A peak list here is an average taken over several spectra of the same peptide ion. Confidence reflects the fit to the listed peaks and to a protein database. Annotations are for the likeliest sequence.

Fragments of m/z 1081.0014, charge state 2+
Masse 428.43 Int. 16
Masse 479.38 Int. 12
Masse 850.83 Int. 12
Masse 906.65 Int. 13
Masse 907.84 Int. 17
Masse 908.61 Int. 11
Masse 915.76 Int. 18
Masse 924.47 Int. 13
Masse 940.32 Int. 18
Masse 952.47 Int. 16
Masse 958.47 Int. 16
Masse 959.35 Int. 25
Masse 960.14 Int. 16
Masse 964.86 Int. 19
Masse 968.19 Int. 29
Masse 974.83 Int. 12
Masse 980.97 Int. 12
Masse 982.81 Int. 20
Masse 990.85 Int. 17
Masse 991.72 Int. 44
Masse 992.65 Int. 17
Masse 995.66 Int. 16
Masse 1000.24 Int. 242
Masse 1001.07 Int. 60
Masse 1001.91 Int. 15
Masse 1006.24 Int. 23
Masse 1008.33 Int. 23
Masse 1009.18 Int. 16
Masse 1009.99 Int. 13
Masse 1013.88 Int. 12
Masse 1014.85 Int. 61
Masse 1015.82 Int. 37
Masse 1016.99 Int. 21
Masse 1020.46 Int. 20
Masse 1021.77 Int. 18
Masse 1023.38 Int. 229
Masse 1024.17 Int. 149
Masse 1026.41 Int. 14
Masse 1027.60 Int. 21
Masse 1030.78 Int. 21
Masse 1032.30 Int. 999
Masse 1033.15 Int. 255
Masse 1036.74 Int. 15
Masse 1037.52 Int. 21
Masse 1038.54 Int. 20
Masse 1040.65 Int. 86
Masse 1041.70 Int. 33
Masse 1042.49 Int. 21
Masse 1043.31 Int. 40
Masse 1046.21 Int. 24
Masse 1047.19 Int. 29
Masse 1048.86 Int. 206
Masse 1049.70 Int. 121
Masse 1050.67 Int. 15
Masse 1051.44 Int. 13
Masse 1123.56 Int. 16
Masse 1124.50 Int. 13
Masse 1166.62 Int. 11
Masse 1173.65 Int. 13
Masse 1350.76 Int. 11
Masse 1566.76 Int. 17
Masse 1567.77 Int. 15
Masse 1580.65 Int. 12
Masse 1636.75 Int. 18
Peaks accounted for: 1020.46 is b9-18, 959.35 is b18-98^2, 1032.30 is precursor-98^2
Peptide matches:
1) GKNKS[Phospho]SENIQSNNVSM[Oxidation]ISK, 80%
2) GKNKSS[Phospho]ENIQSNNVSM[Oxidation]ISK, 15%

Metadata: Taxonomy: Plasmodium falciparum. Ion dissociation was performed by CID. Low-resolution MS/MS; allow 0.5 m/z on fragment masses.